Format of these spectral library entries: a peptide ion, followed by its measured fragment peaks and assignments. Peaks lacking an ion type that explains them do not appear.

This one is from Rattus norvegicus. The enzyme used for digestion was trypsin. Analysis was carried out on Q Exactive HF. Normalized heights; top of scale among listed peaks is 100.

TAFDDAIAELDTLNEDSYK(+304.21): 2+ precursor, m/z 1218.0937
120.081=32 [immonium F]
145.097=12 [a2]
173.092=18 [b2]
302.098=18 [int DDA]
378.129=30 [int FDD]
435.187=15 [b4]
449.166=31 [int AFDD]
451.320=82 [y1]
532.204=37 [b5-H2O]
550.214=18 [b5]
593.257=10 [a6]
603.241=58 [b6-H2O]
614.383=39 [y2]
621.251=49 [b6]
701.415=91 [y3]
716.325=20 [b7-H2O]
734.335=22 [b7]
787.361=12 [b8-H2O]
805.373=10 [b8]
816.442=54 [y4]
927.473=10 [y5-H2O]
934.415=11 [b9]
945.485=39 [y5]
1059.527=100 [y6]
1172.612=42 [y7]
1273.660=52 [y8]
1370.675=10 [y9-H2O]
1388.687=66 [y9]
1501.771=50 [y10]
1612.802=10 [y11-H2O]
1630.813=32 [y11]
1701.850=60 [y12]
Estimated probability: 99%

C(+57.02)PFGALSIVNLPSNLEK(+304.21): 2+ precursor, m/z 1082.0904
305.215=9 [whole tag]
373.187=10 [int PFGA]
405.159=16 [b3]
451.320=27 [y1]
486.271=8 [int PFGAL]
505.223=9 [a5]
533.218=17 [b5]
580.362=14 [y2]
618.307=9 [a6]
646.302=13 [b6]
715.324=15 [b7-H2O]
733.335=8 [b7]
991.575=100 [y6]
1104.659=14 [y7]
1218.702=19 [y8]
1317.771=17 [y9]
2163.173=14 [precursor]
Estimated probability: 99%

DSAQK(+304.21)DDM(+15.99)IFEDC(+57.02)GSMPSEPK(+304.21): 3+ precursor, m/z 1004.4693
120.081=6 [immonium F]
305.215=6 [whole tag]
451.320=11 [y1]
548.373=92 [y2]
659.406=7 [y3-H2O]
677.416=7 [y3]
764.448=11 [y4]
834.465=10 [b5]
843.492=5 [y5-H2O]
861.500=100 [y5]
949.493=8 [b6]
992.544=7 [y6]
1064.519=14 [b7]
1136.598=4 [y8]
1147.554=4 [b8-CH4SO]
1193.545=7 [b8-H2O]
1211.554=15 [b8]
1260.641=4 [b9-CH4SO]
1324.639=12 [b9]
1407.716=4 [b10-CH4SO]
1471.707=6 [b10]
Estimated probability: 99%